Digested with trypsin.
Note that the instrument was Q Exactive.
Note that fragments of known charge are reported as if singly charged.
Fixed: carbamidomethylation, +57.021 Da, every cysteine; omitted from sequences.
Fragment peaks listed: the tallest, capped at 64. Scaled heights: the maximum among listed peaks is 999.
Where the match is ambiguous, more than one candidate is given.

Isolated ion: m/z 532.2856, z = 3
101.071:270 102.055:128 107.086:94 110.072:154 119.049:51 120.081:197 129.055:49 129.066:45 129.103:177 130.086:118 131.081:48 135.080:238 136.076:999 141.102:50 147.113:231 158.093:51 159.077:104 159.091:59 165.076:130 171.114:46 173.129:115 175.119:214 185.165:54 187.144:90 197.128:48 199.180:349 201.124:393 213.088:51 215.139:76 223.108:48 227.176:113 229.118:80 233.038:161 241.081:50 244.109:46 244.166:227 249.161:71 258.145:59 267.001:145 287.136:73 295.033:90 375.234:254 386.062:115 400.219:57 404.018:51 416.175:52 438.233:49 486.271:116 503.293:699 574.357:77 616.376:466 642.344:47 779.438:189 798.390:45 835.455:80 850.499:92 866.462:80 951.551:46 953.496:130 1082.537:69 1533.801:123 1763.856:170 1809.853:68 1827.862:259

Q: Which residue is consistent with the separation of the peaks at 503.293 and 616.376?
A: The observed gap, 113.083, agrees with the residue mass of leucine or isoleucine (L/I), 113.084.

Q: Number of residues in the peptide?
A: 14 residues.

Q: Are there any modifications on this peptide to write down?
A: Negative.

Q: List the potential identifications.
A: LLSAQESSYLQSLR
Est. probability: 0.99
Runners-up: nothing close

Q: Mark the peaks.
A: 101.071 -> immonium Q, 102.055 -> immonium E, 131.081 -> internal-SA-28, 136.076 -> immonium Y, 158.093 -> y1-17, 159.077 -> internal-SA, 173.129 -> internal-LS-28, 175.119 -> y1, 199.180 -> a2, 201.124 -> internal-LS, 227.176 -> b2, 287.136 -> internal-SAQ, 375.234 -> y3, 400.219 -> internal-LSAQ, 416.175 -> internal-SAQE, 486.271 -> y4-17, 503.293 -> y4, 616.376 -> y5, 642.344 -> b6, 779.438 -> y6, 798.390 -> b8-18, 866.462 -> y7, 953.496 -> y8, 1082.537 -> y9

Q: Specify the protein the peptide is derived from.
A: Fibulin-7 (LOC100330861, A0A8M1RE66), residues 41 to 54.

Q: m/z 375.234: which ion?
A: For m/z 375.234, the assignment is y3: the last 3 residues (SLR), charge 1+.